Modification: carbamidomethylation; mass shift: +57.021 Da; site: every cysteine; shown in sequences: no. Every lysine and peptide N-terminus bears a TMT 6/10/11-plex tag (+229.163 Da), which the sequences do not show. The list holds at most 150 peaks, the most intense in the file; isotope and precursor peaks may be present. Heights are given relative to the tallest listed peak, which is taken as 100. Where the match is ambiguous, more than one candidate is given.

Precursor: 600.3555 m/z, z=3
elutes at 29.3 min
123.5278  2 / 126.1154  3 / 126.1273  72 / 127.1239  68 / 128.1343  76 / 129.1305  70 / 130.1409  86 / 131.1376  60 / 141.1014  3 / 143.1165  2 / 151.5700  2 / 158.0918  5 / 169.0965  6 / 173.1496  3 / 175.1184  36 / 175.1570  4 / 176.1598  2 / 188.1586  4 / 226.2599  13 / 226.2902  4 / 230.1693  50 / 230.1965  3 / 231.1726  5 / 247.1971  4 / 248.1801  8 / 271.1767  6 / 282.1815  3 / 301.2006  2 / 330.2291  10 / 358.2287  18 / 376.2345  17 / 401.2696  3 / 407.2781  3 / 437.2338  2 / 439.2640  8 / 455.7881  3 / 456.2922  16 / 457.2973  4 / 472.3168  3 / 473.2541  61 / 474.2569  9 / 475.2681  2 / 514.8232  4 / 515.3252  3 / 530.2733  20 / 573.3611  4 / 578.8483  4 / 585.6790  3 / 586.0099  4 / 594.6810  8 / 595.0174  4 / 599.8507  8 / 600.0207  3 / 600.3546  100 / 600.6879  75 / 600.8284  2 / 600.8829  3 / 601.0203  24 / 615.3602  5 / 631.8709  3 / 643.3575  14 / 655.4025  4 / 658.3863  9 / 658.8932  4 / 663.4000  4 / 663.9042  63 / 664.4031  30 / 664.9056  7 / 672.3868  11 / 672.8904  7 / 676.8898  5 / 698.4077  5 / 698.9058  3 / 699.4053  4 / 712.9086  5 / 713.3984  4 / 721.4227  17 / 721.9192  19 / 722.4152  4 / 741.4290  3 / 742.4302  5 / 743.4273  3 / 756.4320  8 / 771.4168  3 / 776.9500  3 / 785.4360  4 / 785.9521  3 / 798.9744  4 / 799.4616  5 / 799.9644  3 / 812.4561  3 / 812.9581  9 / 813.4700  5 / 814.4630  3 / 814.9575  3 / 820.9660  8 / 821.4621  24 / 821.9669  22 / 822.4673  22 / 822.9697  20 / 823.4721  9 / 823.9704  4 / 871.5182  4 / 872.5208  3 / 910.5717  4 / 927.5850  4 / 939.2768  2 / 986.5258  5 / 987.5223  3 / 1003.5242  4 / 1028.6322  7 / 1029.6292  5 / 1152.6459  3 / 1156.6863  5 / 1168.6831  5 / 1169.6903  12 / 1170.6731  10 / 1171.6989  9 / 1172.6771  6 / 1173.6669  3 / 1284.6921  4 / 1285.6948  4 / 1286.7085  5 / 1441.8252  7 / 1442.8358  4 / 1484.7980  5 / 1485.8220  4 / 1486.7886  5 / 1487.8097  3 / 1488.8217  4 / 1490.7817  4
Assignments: 175.1184 -> y1 +R | 456.2922 -> y4 +PAL | 407.2781 -> y5^2+ +K | 927.5850 -> y6 +N | 1028.6322 -> y7 +T | 514.8232 -> y7^2+ | 1156.6863 -> y8 +Q | 578.8483 -> y8^2+ | 663.9042 -> y10^2+ +GI | 1441.8252 -> y11 +N(deam) | 721.4227 -> y11^2+ | 358.2287 -> b1 +Q | 473.2541 -> b2 +N(deam) | 530.2733 -> b3 +G | 643.3575 -> b4 +I | 771.4168 -> b5 +Q | 672.3868 -> b8^2+ +TNK | 756.4320 -> b10^2+ +PA | 158.0918 -> y1-NH3 | 271.1767 -> y2-NH3 | 439.2640 -> y4-NH3 | 910.5717 -> y6-NH3 | 455.7881 -> y6-NH3^2+ | 712.9086 -> y11-NH3^2+ | 330.2291 -> a1 | 615.3602 -> a4 | 743.4273 -> a5 | 594.6810 -> precursor-NH3^3+ | 600.3546 -> precursor^3+ | 141.1014 -> int. PA-CO | 169.0965 -> int. PA | 282.1815 -> int. PAL | 230.1693 -> tag ion | 126.1154 -> tag reporter | 126.1273 -> tag reporter | 127.1239 -> tag reporter | 128.1343 -> tag reporter | 129.1305 -> tag reporter | 130.1409 -> tag reporter | 131.1376 -> tag reporter | 231.1726 -> tag ion 13C | 457.2973 -> y4 13C | 474.2569 -> b2 13C | 515.3252 -> y7^2+ 13C | 595.0174 -> precursor-NH3^3+ 13C | 600.6879 -> precursor^3+ 13C | 601.0203 -> precursor^3+ 13C2 | 664.4031 -> y10^2+ 13C | 664.9056 -> y10^2+ 13C2 | 672.8904 -> b8^2+ 13C | 721.9192 -> y11^2+ 13C | 722.4152 -> y11^2+ 13C2 | 1029.6292 -> y7 13C | 1442.8358 -> y11 13C
First choice: QN(deam)GIQTNKPALR
Assignment confidence: almost certain
Alternative assignments: nothing close
Theoretical neutral mass: 1798.0467 Da; Precursor mass error: -1.1 ppm; Matched intensity: 73%; Bonds covered: 10 of 11; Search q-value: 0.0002; Protein match: Syntaxin-5 (STX5, Q13190); Observed mass: 1798.045 Da

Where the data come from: Species: Homo sapiens. Recorded for this sample: strain: SaOS-2; material: osteosarcoma cells; tmt mix: MST4 overexpression and empty vector control, three replicates each. The protease used was trypsin. Tandem mass spectra were obtained on Orbitrap Fusion by means of HCD fragmentation.